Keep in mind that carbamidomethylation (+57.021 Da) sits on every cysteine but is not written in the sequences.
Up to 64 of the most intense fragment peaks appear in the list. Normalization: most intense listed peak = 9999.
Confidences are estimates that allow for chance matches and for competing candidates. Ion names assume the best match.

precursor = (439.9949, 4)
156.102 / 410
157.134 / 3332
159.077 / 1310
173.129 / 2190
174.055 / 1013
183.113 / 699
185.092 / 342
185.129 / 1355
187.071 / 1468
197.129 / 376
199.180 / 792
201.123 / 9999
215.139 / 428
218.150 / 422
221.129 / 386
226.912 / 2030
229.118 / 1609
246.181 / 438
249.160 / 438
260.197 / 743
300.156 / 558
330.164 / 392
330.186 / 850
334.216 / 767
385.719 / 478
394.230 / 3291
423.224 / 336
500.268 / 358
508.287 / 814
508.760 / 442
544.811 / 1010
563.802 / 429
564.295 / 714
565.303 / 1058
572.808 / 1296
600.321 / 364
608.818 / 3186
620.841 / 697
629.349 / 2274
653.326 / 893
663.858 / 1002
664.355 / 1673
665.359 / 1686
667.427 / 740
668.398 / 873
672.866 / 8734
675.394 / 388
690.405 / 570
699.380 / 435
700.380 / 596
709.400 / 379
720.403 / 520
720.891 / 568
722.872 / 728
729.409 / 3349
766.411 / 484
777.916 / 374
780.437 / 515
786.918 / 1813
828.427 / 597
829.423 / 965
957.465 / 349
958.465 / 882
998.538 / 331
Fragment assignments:
218.15  y(2) +AK
394.23  y(6)²⁺
508.29  y(8)²⁺ +ID
572.81  y(9)²⁺ +Q(deam)
629.35  y(10)²⁺ +L
672.87  y(11)²⁺ +S
729.41  y(12)²⁺ +L
786.92  y(13)²⁺ +D
185.13  b(2) +LA
300.16  b(3) +D
500.27  b(5) +LS
201.12  y(2)-NH3
385.72  y(6)-NH3²⁺
998.54  y(8)-NH3
564.30  y(9)-NH3²⁺
620.84  y(10)-NH3²⁺
663.86  y(11)-H2O²⁺
664.36  y(11)-NH3²⁺
720.40  y(12)-H2O²⁺
720.89  y(12)-NH3²⁺
777.92  y(13)-H2O²⁺
157.13  a(2)
159.08  int AD-CO
187.07  int AD
229.12  int DL
330.16  int SLQ(deam)
Ranking:
* LADLSLQ(deam)IDRREQAK (confidence 99%)
Calculated monoisotopic mass: 1755.9479 Da
Intensity explained: 62%
From protein: Kinesin heavy chain (P21613)

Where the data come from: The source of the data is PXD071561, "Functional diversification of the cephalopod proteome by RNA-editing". In terms of species, the sample is from Doryteuthis pealeii. The study examines how extensive ADAR-mediated RNA editing in the squid Doryteuthis pealeii diversifies its proteome. Recoded peptides were measured by quantitative proteomics, together with acetylation, ADP-ribosylation and ubiquitin enrichments and matching abundance runs, to assess effects on protein stability, localization, modifications and activity. Digestion of the proteins employed trypsin. The spectra come from Orbitrap Exploris 480, and fragmentation was by HCD.